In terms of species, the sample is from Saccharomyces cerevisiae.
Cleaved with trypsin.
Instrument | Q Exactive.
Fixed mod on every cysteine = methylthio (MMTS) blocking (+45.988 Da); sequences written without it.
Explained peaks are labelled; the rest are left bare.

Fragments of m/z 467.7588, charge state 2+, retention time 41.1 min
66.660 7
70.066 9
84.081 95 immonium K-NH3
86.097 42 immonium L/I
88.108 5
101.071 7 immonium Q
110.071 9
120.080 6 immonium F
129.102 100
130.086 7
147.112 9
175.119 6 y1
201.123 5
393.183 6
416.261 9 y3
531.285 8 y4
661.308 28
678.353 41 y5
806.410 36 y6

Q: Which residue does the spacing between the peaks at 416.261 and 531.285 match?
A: The two peaks differ by 115.024; this matches aspartate (D), residue mass 115.027.

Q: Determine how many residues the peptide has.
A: 7 amino acid residues.

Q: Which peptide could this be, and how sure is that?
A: KQFDLQR
Est. probability: 99%
Lower-ranked matches: none close

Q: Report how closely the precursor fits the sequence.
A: Calculated m/z: 467.7589; error: -0.2 ppm.

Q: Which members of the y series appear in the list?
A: y1, y3, y4, y5 and y6.

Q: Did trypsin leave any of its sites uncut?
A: Missed cleavage count: 1; located after K1.

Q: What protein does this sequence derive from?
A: La protein homolog (LHP1, P33399), residues 215 to 221.